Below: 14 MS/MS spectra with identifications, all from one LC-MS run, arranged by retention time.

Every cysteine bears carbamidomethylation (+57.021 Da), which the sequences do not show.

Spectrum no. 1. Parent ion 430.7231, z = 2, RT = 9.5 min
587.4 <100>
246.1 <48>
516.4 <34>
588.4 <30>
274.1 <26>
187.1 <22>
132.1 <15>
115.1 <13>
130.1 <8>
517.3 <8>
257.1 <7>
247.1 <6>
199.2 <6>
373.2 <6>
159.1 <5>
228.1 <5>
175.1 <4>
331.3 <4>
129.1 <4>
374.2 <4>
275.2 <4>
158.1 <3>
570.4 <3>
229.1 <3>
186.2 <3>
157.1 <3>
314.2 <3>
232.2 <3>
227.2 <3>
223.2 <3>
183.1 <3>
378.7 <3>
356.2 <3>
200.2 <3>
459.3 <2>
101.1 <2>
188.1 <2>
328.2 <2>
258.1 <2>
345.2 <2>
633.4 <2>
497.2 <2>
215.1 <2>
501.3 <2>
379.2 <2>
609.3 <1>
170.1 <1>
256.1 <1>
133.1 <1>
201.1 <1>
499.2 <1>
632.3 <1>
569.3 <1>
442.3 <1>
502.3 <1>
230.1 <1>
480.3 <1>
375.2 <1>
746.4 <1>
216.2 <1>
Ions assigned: 157.1 [y1-H2O] | 158.1 [y1-NH3] | 159.1 [immonium W] | 175.1 [y1] | 232.2 [y2] | 246.1 [a2] | 274.1 [b2] | 314.2 [y3-NH3] | 331.3 [y3] | 459.3 [y4] | 516.4 [y5] | 517.3 [y5 iso1] | 570.4 [y6-NH3] | 587.4 [y6] | 588.4 [y6 iso1]
Likeliest peptide: SWAGQVGR, 99%

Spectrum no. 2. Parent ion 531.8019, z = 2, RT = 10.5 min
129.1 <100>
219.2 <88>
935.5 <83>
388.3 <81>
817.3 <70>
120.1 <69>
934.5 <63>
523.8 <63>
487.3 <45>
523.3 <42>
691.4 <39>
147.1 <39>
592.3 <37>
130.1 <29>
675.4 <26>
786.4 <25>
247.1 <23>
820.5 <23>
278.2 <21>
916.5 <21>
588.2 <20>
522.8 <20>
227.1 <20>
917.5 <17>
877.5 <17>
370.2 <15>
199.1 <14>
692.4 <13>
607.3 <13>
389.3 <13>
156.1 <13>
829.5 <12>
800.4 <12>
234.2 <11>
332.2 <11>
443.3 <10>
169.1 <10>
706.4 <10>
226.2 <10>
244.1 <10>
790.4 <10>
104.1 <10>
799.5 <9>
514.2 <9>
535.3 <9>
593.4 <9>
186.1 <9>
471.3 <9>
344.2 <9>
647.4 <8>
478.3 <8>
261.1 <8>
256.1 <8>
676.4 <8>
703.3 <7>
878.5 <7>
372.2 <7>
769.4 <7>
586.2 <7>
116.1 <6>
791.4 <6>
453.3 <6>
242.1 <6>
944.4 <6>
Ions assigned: 120.1 [immonium F] | 129.1 [y1-H2O] | 147.1 [y1] | 169.1 [b2-NH3] | 186.1 [b2] | 234.2 [y2] | 256.1 [b3-NH3] | 344.2 [a4] | 370.2 [y4-H2O] | 372.2 [b4] | 388.3 [y4] | 389.3 [y4 iso1] | 443.3 [a5] | 453.3 [b5-H2O] | 471.3 [b5] | 522.8 [prec-H2O^2] | 535.3 [y5] | 592.3 [y6] | 593.4 [y6 iso1] | 647.4 [a7] | 675.4 [b7] | 676.4 [b7 iso1] | 691.4 [y7] | 692.4 [y7 iso1] | 790.4 [y8] | 791.4 [y8 iso1] | 829.5 [b9] | 877.5 [y9] | 878.5 [y9 iso1] | 916.5 [b10] | 934.5 [y10]
Likeliest peptide: KGSVVGFPGSK, 99%

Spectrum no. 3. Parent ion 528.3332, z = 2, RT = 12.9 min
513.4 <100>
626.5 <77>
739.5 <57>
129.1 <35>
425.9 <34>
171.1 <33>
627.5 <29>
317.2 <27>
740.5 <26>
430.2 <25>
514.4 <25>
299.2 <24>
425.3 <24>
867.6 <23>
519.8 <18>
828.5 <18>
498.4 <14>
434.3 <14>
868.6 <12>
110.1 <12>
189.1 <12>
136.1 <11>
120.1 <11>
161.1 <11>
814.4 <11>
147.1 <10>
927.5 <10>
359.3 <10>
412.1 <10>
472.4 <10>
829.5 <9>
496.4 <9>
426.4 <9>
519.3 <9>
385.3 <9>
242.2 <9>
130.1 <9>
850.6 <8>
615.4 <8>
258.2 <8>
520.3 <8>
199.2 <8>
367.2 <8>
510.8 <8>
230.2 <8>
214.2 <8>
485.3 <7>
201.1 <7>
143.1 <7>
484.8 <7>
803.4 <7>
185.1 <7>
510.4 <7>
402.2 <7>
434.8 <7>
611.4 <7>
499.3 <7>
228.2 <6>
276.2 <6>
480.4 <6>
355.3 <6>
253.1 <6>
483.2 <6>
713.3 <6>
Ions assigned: 129.1 [y1-H2O] | 147.1 [y1] | 161.1 [a2] | 171.1 [b2-H2O] | 189.1 [b2] | 299.2 [b3-H2O] | 317.2 [b3] | 402.2 [a4] | 430.2 [b4] | 434.3 [y7^2] | 484.8 [y8^2] | 513.4 [y4] | 514.4 [y4 iso1] | 519.3 [prec-H2O^2] | 626.5 [y5] | 627.5 [y5 iso1] | 739.5 [y6] | 740.5 [y6 iso1] | 850.6 [y7-NH3] | 867.6 [y7] | 868.6 [y7 iso1]
Likeliest peptide: STQILPLRK, 99%

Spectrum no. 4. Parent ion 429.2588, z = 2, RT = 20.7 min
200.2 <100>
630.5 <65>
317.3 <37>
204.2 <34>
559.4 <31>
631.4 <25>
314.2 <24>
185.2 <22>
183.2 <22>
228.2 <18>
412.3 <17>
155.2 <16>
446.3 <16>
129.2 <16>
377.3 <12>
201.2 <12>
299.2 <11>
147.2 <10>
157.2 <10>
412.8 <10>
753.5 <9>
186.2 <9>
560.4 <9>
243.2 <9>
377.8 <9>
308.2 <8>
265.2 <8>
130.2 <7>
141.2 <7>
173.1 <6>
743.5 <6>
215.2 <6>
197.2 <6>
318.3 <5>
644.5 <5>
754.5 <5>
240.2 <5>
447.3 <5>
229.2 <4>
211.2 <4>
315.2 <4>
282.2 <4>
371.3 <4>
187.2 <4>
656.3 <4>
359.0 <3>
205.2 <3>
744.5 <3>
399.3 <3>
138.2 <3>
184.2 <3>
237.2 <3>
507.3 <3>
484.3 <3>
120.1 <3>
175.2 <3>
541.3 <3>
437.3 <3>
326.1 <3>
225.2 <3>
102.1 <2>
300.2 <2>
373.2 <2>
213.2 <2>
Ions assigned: 129.2 [y1-H2O] | 147.2 [y1] | 200.2 [a2] | 204.2 [y2] | 211.2 [b2-NH3] | 228.2 [b2] | 282.2 [b3-NH3] | 299.2 [b3] | 317.3 [y3] | 412.3 [b4] | 446.3 [y4] | 447.3 [y4 iso1] | 541.3 [b5] | 559.4 [y5] | 560.4 [y5 iso1] | 630.5 [y6] | 631.4 [y6 iso1] | 743.5 [y7] | 744.5 [y7 iso1]
Likeliest peptide: NLALEIGK, 99%

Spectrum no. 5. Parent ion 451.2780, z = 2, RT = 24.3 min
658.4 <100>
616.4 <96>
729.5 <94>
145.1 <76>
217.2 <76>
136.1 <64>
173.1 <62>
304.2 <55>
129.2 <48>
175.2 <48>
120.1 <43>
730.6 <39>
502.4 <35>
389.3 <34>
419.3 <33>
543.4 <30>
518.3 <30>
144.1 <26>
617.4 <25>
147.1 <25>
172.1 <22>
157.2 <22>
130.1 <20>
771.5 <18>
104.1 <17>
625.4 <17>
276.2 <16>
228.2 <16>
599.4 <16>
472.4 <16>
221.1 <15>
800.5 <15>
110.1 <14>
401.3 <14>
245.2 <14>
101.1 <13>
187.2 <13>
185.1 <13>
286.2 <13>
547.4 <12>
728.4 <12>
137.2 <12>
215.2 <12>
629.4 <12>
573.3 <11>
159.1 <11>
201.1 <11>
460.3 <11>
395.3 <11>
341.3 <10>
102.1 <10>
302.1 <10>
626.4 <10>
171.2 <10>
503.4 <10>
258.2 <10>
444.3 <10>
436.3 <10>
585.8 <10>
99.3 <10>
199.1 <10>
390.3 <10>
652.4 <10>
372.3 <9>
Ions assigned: 145.1 [a2] | 157.2 [y1-H2O] | 173.1 [b2] | 175.2 [y1] | 258.2 [a3 or y2-H2O] | 276.2 [y2] | 286.2 [b3] | 372.3 [y3-NH3 or a4] | 389.3 [y3] | 390.3 [y3 iso1] | 502.4 [y4] | 503.4 [y4 iso1] | 599.4 [y5-NH3] | 616.4 [y5] | 617.4 [y5 iso1] | 729.5 [y6] | 730.6 [y6 iso1] | 800.5 [y7]
Likeliest peptide: TALNLLTR, 99%

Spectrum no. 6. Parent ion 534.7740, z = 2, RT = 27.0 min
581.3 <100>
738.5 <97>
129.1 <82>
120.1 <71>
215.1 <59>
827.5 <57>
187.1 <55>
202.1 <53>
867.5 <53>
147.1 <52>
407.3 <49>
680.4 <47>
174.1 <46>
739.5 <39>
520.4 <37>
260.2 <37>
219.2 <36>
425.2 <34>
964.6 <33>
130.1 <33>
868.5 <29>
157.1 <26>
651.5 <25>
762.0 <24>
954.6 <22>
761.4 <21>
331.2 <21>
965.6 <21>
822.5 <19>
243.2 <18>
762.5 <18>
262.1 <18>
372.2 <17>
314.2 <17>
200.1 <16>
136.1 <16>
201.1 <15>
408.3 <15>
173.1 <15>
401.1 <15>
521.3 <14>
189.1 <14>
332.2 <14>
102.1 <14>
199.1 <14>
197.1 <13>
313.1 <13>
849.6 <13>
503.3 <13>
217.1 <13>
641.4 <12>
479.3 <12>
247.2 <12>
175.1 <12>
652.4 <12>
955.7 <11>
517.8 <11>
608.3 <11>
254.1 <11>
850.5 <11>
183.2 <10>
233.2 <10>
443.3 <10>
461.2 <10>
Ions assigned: 120.1 [immonium F] | 129.1 [y1-H2O] | 147.1 [y1] | 174.1 [a2] | 202.1 [b2] | 260.2 [y2] | 313.1 [b3-H2O] | 314.2 [b3-NH3] | 331.2 [b3] | 401.1 [b4-NH3] | 407.3 [y3] | 408.3 [y3 iso1] | 520.4 [y4] | 521.3 [y4 iso1] | 651.5 [y5] | 652.4 [y5 iso1] | 738.5 [y6] | 739.5 [y6 iso1] | 849.6 [y7-H2O] | 867.5 [y7] | 868.5 [y7 iso1] | 954.6 [y8] | 955.7 [y8 iso1]
Likeliest peptide: NSESMIFLK, 99%

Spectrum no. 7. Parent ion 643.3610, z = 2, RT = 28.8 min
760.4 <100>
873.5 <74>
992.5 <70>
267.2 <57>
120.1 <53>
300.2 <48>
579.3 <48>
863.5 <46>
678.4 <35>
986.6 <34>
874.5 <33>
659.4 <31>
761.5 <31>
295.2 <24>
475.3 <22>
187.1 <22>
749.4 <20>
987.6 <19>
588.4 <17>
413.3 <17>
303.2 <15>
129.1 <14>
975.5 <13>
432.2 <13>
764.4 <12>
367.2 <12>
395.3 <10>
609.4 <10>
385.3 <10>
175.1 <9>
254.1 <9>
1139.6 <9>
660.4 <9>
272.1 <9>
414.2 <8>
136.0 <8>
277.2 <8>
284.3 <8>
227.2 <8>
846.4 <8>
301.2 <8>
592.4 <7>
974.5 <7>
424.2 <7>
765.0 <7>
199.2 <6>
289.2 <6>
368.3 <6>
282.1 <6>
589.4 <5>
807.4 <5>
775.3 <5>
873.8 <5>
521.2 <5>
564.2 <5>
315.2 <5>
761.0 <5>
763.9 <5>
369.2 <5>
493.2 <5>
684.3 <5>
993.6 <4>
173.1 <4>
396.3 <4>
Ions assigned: 175.1 [y1] | 187.1 [b2] | 272.1 [y2-NH3 or a3] | 282.1 [b3-H2O] | 289.2 [y2] | 300.2 [b3] | 385.3 [a4] | 395.3 [b4-H2O] | 413.3 [b4] | 475.3 [y4] | 579.3 [y11^2] | 588.4 [y5] | 589.4 [y5 iso1] | 609.4 [b6-H2O] | 659.4 [y6] | 660.4 [y6 iso1] | 760.4 [y7] | 873.5 [y8] | 986.6 [y9] | 987.6 [y9 iso1] | 1139.6 [y11-NH3]
Likeliest peptide: EGIIITAIGENR, 99%

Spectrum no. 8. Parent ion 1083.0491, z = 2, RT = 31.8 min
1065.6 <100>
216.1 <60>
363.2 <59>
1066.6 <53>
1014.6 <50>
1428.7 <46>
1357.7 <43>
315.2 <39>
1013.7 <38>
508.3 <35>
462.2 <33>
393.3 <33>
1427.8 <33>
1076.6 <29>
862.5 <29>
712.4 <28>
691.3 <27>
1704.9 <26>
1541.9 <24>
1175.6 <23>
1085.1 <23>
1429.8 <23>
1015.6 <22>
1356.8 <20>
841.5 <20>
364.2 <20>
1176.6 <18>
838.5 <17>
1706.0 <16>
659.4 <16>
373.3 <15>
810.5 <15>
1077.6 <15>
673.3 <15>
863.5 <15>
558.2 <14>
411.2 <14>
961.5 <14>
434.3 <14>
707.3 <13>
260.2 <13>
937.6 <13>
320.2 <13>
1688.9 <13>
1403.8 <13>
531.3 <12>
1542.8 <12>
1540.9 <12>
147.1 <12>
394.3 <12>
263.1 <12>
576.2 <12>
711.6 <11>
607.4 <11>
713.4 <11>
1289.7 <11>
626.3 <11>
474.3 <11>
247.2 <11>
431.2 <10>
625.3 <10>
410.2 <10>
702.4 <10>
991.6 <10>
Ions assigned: 147.1 [y1] | 216.1 [b2] | 260.2 [y2] | 363.2 [b3] | 364.2 [b3 iso1] | 373.3 [y3] | 434.3 [a4] | 462.2 [b4] | 607.4 [b5-H2O] | 625.3 [b5] | 659.4 [y6] | 1013.7 [y9] | 1356.8 [y12] | 1427.8 [y13] | 1540.9 [y14] | 1704.9 [b15-NH3] | 1706.0 [b15-NH3 iso1]
Likeliest peptide: SQFVYLANNDPEQNTALIK, 99%

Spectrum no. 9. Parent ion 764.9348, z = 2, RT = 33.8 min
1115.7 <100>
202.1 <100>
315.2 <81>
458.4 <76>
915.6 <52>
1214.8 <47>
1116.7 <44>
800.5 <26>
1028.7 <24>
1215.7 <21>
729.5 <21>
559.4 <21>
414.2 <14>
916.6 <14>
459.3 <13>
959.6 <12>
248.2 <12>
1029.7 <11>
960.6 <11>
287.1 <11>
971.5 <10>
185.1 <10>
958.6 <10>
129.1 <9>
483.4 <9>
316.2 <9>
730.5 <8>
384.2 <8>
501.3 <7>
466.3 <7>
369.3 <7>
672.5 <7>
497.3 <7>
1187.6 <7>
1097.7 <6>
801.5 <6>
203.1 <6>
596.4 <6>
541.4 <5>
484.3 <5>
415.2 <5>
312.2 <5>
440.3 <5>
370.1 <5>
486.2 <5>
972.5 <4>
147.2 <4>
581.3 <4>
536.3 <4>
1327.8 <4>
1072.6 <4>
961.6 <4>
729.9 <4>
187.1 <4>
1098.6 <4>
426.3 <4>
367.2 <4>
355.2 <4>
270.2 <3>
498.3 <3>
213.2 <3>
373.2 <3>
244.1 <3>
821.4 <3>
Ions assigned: 129.1 [y1-H2O] | 147.2 [y1] | 185.1 [b2-NH3] | 202.1 [b2] | 248.2 [y2] | 287.1 [a3] | 315.2 [b3] | 414.2 [b4] | 415.2 [b4 iso1] | 440.3 [y4-H2O] | 458.4 [y4] | 459.3 [y4 iso1] | 483.4 [b5-H2O] | 501.3 [b5] | 541.4 [y5-H2O] | 559.4 [y5] | 596.4 [b6-H2O] | 672.5 [y6] | 729.5 [y7] | 800.5 [y8] | 801.5 [y8 iso1] | 915.6 [y9] | 916.6 [y9 iso1] | 1028.7 [y10] | 1029.7 [y10 iso1] | 1097.7 [y11-H2O] | 1115.7 [y11] | 1116.7 [y11 iso1] | 1214.8 [y12] | 1215.7 [y12 iso1] | 1327.8 [y13]
Likeliest peptide: SNIVSIDAGLTPLTK, 99%

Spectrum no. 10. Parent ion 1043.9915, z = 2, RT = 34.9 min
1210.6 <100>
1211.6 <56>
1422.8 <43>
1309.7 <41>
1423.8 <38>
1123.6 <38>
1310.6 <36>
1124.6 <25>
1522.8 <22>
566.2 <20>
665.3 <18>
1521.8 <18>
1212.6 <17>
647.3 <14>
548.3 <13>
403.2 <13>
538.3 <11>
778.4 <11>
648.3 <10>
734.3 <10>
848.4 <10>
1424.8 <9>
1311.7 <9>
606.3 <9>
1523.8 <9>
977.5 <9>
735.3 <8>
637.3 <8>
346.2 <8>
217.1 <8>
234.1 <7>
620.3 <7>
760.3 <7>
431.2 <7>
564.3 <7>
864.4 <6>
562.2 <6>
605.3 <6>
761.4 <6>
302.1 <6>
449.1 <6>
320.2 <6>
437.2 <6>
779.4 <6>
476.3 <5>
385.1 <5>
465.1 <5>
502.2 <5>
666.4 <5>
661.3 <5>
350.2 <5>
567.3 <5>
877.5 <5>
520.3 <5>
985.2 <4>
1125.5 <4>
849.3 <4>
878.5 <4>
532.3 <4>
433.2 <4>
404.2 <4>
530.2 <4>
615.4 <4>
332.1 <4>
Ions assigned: 217.1 [b2] | 234.1 [y2] | 346.2 [b3] | 385.1 [b4-H2O] | 403.2 [b4] | 404.2 [b4 iso1] | 476.3 [y4] | 538.3 [a5] | 548.3 [b5-H2O] | 562.2 [y9^2] | 566.2 [b5] | 567.3 [b5 iso1] | 605.3 [y5] | 637.3 [a6] | 647.3 [b6-H2O] | 665.3 [b6] | 666.4 [b6 iso1] | 734.3 [y6] | 760.3 [b7-H2O] | 778.4 [b7] | 779.4 [b7 iso1] | 877.5 [b8] | 1123.6 [y9] | 1124.6 [y9 iso1] | 1210.6 [y10] | 1211.6 [y10 iso1] | 1309.7 [y11] | 1310.6 [y11 iso1] | 1422.8 [y12] | 1423.8 [y12 iso1] | 1521.8 [y13]
Likeliest peptide: TDEGYVLVSPYEEEIESK, 99%

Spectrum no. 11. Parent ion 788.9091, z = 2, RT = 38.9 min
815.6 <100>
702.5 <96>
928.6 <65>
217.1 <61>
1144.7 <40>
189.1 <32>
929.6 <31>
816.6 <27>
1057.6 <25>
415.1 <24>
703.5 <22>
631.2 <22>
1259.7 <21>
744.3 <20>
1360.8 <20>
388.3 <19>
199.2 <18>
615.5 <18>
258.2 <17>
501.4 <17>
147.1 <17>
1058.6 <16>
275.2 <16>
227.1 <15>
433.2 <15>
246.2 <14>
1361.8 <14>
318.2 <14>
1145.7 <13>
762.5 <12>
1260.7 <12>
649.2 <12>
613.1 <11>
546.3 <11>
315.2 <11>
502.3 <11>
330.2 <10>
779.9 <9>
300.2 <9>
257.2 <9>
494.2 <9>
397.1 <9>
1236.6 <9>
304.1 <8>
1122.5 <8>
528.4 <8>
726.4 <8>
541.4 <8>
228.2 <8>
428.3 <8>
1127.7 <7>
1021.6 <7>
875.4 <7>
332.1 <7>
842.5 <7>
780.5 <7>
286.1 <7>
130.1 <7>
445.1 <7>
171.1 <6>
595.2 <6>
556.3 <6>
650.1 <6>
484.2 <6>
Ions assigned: 130.1 [y1-NH3] | 147.1 [y1] | 189.1 [a2] | 199.2 [b2-H2O] | 217.1 [b2] | 257.2 [y2-H2O] | 258.2 [y2-NH3] | 275.2 [y2] | 300.2 [b3-H2O] | 318.2 [b3] | 388.3 [y3] | 415.1 [b4-H2O] | 433.2 [b4] | 501.4 [y4] | 615.5 [y5] | 631.2 [b6-H2O] | 649.2 [b6] | 650.1 [b6 iso1] | 702.5 [y6] | 703.5 [y6 iso1] | 744.3 [b7-H2O] | 762.5 [b7] | 779.9 [prec-H2O^2] | 815.6 [y7] | 816.6 [y7 iso1] | 875.4 [b8] | 928.6 [y8] | 929.6 [y8 iso1] | 1057.6 [y9] | 1058.6 [y9 iso1] | 1127.7 [y10-NH3] | 1144.7 [y10] | 1145.7 [y10 iso1] | 1259.7 [y11] | 1260.7 [y11 iso1] | 1360.8 [y12] | 1361.8 [y12 iso1]
Likeliest peptide: SETDSEIISNLLQK, 99%

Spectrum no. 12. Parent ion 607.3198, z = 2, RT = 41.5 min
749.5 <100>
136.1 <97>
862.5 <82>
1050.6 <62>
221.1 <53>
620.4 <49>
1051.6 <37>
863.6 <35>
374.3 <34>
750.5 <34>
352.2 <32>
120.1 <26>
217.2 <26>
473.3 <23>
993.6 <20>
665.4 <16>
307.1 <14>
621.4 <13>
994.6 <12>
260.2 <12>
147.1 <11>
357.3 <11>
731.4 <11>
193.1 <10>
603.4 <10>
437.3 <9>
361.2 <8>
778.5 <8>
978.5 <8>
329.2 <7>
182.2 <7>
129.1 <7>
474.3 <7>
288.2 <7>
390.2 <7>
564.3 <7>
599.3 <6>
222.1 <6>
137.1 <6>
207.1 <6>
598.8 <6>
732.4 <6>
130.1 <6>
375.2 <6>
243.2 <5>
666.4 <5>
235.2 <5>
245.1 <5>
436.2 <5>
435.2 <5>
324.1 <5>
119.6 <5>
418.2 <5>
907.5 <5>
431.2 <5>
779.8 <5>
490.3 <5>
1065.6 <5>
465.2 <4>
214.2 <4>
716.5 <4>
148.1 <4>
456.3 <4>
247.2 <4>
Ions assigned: 120.1 [immonium F] | 129.1 [y1-H2O] | 147.1 [y1] | 193.1 [a2] | 221.1 [b2] | 243.2 [y2-NH3] | 260.2 [y2] | 324.1 [a3] | 352.2 [b3] | 357.3 [y3-NH3] | 374.3 [y3] | 437.3 [a4] | 456.3 [y4-NH3] | 465.2 [b4] | 473.3 [y4] | 474.3 [y4 iso1] | 603.4 [y5-NH3] | 620.4 [y5] | 621.4 [y5 iso1] | 731.4 [y6-H2O] | 749.5 [y6] | 750.5 [y6 iso1] | 862.5 [y7] | 863.6 [y7 iso1] | 993.6 [y8] | 994.6 [y8 iso1] | 1050.6 [y9] | 1051.6 [y9 iso1]
Likeliest peptide: YGMLEFVNLK, 99%

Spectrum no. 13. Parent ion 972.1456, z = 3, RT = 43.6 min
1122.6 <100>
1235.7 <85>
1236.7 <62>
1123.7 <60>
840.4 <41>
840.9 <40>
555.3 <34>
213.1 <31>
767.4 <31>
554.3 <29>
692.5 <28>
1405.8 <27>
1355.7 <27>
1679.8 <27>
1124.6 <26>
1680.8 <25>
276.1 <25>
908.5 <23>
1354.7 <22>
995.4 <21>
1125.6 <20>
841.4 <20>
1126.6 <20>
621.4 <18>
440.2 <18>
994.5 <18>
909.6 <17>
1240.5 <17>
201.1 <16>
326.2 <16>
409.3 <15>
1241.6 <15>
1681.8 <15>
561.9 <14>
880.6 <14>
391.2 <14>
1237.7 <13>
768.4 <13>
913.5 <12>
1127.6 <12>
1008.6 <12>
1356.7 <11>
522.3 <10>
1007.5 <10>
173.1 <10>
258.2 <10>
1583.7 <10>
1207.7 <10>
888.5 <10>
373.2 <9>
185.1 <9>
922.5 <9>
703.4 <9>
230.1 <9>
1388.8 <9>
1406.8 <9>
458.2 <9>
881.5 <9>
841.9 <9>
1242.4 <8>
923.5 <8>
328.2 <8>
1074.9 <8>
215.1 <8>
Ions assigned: 173.1 [a2] | 201.1 [b2] | 258.2 [y2-H2O] | 276.1 [y2] | 373.2 [y3-H2O] | 391.2 [y3] | 554.3 [y4] | 561.9 [b11^2] | 621.4 [b6] | 692.5 [b7] | 767.4 [y6] | 768.4 [y6 iso1] | 840.4 [y14^2] | 880.6 [y7 or a9] | 908.5 [b9] | 994.5 [y8] | 1007.5 [b10] | 1074.9 [b20^2] | 1122.6 [b11] | 1123.7 [b11 iso1] | 1125.6 [y9] | 1207.7 [a12] | 1235.7 [b12] | 1236.7 [b12 iso1] | 1240.5 [y10] | 1241.6 [y10 iso1] | 1354.7 [y11] | 1679.8 [y14] | 1680.8 [y14 iso1]
Likeliest peptide: TVLHGIATDVDIPDINDMNINVYDEK, 99%

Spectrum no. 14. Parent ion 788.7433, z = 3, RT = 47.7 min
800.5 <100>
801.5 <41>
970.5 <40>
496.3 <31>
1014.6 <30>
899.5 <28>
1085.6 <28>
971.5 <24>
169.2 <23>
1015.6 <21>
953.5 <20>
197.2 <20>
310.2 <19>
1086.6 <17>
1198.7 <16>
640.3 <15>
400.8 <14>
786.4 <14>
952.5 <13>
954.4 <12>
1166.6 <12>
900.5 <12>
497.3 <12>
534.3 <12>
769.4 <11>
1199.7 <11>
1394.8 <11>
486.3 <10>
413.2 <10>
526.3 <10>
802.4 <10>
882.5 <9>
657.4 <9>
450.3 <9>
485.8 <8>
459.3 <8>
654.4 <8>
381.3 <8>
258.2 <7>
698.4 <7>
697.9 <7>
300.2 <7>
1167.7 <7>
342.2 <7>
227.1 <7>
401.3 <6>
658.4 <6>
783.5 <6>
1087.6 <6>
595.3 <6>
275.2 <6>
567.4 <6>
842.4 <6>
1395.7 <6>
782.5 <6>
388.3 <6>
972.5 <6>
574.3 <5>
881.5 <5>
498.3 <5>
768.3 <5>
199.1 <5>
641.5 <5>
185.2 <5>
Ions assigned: 258.2 [b2] | 275.2 [y2] | 388.3 [y3] | 400.8 [y7^2] | 450.3 [y8^2 or b7^2] | 459.3 [y4] | 485.8 [b8^2] | 534.3 [y10-H2O^2 or b9^2] | 574.3 [y5] | 640.3 [b5-NH3 or b11^2] | 657.4 [b5] | 697.9 [y13^2] | 769.4 [b6-NH3] | 782.5 [y7-H2O] | 786.4 [b6] | 800.5 [y7] | 801.5 [y7 iso1] | 882.5 [b7-NH3 or y8-NH3] | 899.5 [y8 or b7] | 953.5 [b17^2 or b8-NH3] | 970.5 [b8] | 971.5 [b8 iso1] | 1014.6 [y9] | 1015.6 [y9 iso1] | 1085.6 [y10] | 1086.6 [y10 iso1] | 1166.6 [b10] | 1167.7 [b10 iso1] | 1198.7 [y11] | 1199.7 [y11 iso1] | 1394.8 [y13] | 1395.7 [y13 iso1]
Likeliest peptide: QEWNVELAPVLADVPEDALQK, 99%

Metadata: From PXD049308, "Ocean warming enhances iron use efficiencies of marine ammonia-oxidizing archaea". The material is from Nitrosopumilus maritimus SCM1. The study asks how growth temperature and iron availability interact to shape iron requirements and iron use efficiency in the marine ammonia-oxidizing archaeon Nitrosopumilus maritimus SCM1. Cultures were grown at 23, 27 and 32 °C under low-iron (250 nM) and high-iron (1.25 µM) conditions, and whole-cell proteomes were compared. The sample: strain: SCM1; material: whole cells; medium: trace metal clean medium with 1 mM ammonia. Digestion protease: trypsin. Run on Orbitrap Fusion. The fragment scans are low resolution (about ±0.5 m/z).